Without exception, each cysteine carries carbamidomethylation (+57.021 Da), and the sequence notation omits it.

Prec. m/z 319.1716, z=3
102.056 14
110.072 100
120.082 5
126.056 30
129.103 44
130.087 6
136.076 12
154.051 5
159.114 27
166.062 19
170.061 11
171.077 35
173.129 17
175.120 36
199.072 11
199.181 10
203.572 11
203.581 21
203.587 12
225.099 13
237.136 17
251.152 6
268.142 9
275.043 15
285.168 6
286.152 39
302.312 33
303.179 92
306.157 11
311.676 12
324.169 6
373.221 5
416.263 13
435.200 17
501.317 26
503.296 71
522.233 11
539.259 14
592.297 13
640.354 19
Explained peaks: 102.056 a1 | 110.072 immonium H | 175.120 y1 | 199.072 b2-H2O | 225.099 internal HS | 237.136 internal VH | 285.168 y2-H2O | 286.152 y2-NH3 | 303.179 y2 | 306.157 internal SVH-H2O | 311.676 y5-H2O^2 | 324.169 internal SVH | 416.263 y3 | 435.200 b4-H2O | 503.296 y4 | 522.233 b5-H2O | 640.354 y5
Match: ESVHSIQR
ID confidence: near certain
Chemical formula: C39H66N14O14 | Intensity explained: 56% | Taxon: Bos taurus | Order not shown by the fragments: E1-V3

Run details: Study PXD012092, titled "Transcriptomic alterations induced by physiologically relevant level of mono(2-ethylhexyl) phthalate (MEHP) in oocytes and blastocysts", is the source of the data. The sample under study is from Bos taurus. Pooled oocytes lysed in 8 M urea, reduced, alkylated, trypsin digested, desalted on Oasis HLB; nanoAcquity UPLC with a T3 HSS C18 column and a 155 min gradient; Q Exactive HF, DDA Top20. Experimental condition: material: in vitro matured oocytes (pool of 200). Digestion of the proteins employed trypsin.